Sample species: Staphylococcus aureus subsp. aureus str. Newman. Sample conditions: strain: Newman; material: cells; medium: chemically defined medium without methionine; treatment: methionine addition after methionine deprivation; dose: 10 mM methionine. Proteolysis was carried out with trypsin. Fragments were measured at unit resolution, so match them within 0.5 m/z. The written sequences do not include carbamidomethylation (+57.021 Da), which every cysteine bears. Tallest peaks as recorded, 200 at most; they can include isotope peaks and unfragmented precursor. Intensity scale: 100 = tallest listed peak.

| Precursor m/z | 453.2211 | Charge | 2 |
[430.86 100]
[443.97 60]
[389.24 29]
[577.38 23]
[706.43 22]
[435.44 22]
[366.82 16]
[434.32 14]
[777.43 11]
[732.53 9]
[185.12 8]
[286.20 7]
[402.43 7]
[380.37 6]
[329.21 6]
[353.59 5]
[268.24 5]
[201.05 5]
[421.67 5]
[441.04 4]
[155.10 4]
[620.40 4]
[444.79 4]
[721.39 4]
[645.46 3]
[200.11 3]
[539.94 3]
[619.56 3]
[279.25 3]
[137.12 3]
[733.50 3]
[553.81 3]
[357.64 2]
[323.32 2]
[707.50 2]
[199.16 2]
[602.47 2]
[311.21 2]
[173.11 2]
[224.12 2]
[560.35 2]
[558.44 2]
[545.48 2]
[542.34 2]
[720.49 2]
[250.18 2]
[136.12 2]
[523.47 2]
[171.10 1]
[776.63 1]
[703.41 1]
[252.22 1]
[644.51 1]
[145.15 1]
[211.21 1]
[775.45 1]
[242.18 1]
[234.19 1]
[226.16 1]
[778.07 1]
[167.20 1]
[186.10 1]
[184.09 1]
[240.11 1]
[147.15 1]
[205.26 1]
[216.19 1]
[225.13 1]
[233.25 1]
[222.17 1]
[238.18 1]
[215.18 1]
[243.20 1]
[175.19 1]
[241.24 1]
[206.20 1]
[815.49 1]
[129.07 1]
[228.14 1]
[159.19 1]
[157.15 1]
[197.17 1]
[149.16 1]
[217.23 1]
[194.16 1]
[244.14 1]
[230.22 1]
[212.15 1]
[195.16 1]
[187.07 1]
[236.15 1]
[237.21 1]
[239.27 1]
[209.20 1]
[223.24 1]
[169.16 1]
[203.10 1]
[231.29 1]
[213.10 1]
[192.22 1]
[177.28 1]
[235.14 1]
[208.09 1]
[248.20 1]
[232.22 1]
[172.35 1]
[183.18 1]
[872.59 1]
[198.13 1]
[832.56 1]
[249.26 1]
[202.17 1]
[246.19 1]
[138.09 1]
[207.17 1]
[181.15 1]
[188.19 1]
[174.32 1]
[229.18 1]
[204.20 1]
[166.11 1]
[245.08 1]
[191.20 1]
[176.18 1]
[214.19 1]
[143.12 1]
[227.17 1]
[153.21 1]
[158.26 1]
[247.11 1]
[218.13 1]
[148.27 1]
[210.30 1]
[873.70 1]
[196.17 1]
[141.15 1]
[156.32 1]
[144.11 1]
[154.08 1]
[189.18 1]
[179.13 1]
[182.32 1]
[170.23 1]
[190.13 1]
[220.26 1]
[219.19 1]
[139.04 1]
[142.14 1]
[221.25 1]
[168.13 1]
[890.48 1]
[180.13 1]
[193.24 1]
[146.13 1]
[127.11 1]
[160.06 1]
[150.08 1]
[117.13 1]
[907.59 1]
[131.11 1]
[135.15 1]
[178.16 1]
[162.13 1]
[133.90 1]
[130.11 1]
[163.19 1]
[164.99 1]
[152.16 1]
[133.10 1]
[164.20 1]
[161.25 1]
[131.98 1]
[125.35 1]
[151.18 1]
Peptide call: GAAEQYTR[Label:13C(6)15N(4)] 0.98
Modifications: a heavy SILAC label on R8
Mass error: -0.2 ppm
Intensity explained: 39%
Cleavages seen: 5 of 7
From protein: Aspartate--tRNA ligase (aspS, A6QHH2)
Residues: 331-338
Precursor neutral mass: 904.428 Da
Residues whose order the peaks leave open: G1-A2, Q5-Y6
Fragment assignments: y1 at 185.12, y2 at 286.20, y4 at 577.38, y5 at 706.43, y6 at 777.43, y6++ at 389.24, b3 at 200.11, b4 at 329.21, b6 at 620.40, b7 at 721.39, y2-H2O at 268.24, prec-H2O++ at 443.97, y5 isotope at 707.50